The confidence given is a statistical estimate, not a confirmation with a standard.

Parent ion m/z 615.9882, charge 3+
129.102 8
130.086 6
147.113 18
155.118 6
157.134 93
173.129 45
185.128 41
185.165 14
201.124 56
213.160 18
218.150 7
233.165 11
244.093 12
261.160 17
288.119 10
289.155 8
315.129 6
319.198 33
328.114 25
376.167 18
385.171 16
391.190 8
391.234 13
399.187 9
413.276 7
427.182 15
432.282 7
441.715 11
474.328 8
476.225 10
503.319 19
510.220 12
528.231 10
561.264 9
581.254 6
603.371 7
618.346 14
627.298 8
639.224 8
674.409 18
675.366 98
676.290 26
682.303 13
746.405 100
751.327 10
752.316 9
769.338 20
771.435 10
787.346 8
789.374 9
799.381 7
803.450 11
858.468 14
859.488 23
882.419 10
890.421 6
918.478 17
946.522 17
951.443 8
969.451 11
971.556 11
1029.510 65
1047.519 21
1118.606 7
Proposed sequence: LSPDDVTATSLAGDAITAK - 99%
PTMs: none; Molecular formula: C78H132N20O31; Calculated monoisotopic mass: 1844.9367 Da; Precursor error: +3.3 ppm; Cleavages seen: 15 of 18; Measured neutral mass: 1844.943 Da
Peak assignments:
- y8, 746.41
- y7, 675.37
- int(LA-28), 157.13
- b2, 201.12
- a2, 173.13
- int(LA), 185.13
- y3, 319.20
- int(PDD), 328.11
- y9, 859.49
- y5, 503.32
- y1, 147.11
- y10, 946.52
- int(PDDV), 427.18
- y6, 618.35
- b5-18, 510.22
- int(AGD), 244.09
- b10-18, 969.45
- b9-18, 882.42
- b5, 528.23
- b6, 627.30
- y1-18, 129.10
- y12, 1118.61
- b8, 799.38
- y2, 218.15
- y4, 432.28
- y1-17, 130.09
- int(AGDA), 315.13

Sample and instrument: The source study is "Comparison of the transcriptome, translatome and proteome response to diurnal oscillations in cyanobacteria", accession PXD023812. Species of origin: Synechocystis sp. PCC 6803 substr. GT-I. Sample details: strain: PCC 6803 substrain GT-I; material: cells; medium: BG-11; setting: turbidostat photobioreactor, artificial day-night light regime, 7% CO2. The protein sample was treated with trypsin for digestion. The mass spectrometer used was Q Exactive HF, with HCD as the fragmentation method.